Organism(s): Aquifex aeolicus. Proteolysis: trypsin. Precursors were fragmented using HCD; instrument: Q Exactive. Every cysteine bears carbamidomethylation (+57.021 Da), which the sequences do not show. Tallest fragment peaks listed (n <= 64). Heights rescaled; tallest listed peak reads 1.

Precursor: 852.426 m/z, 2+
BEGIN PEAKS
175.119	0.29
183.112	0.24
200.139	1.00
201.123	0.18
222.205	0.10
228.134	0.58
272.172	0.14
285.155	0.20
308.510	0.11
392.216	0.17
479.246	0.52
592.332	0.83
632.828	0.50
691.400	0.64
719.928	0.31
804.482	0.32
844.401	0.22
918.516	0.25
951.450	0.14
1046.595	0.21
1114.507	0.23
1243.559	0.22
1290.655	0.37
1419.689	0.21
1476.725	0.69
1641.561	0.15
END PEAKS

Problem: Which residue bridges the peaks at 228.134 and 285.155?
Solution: Peak-to-peak difference 57.021; matches glycine (G), residue mass 57.021.

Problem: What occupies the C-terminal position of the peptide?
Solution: K, that is, lysine.

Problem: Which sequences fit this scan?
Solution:
#1 NLGEDEQNIVLSGSTK (99%)

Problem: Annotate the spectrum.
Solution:
mz,ion
392.216,y_4+
479.246,y_5+
592.332,y_6+
691.400,y_7+
804.482,y_8+
918.516,y_9+
1046.595,y_10+
1290.655,y_12+
1419.689,y_13+
1476.725,y_14+
228.134,b_2+
285.155,b_3+
200.139,a_2+
183.112,internal LS-H2O
201.123,internal LS